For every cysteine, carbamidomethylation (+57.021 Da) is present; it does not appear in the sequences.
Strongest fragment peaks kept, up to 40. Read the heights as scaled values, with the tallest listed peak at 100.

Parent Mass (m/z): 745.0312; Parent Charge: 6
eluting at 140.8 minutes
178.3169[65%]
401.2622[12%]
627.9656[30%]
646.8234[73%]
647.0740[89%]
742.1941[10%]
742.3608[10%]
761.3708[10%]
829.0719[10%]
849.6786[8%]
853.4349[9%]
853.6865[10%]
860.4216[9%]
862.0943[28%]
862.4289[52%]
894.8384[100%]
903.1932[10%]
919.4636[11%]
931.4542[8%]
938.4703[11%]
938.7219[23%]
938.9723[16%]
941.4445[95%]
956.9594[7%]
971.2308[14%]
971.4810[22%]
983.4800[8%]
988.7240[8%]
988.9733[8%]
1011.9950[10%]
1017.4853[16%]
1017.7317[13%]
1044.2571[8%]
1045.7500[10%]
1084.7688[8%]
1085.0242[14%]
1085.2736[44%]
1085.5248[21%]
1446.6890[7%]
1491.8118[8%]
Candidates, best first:
  NRLDQDTSIHWHGIILPANMDGVPGLSFHGIAPDGMYEYK - 0.45
  NRLDQDTSIHWHGILLPANMDGVPGLSFHGIAPDGMYEYK - 0.15
The sequence fits with Ile and with Leu.
Neutral mass: 4464.144 Da
Interpreted peaks, taking the likeliest candidate: 401.26 is c3, 627.97 is y17(3+), 742.19 is prec-17(6+), 742.36 is prec-17(6+) isotope, 829.07 is b22(3+), 860.42 is c7, 862.09 is b23(3+), 862.43 is b23(3+) isotope, 931.45 is y26(3+), 941.44 is y17(2+)

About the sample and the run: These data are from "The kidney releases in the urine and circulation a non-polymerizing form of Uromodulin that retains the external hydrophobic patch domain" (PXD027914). Sample conditions: organism: Homo sapiens; method: Orbitrap Fusion Lumos, trypsin digest, EThcD. Enzymatic digestion was performed using trypsin. Precursors were fragmented using EThcD.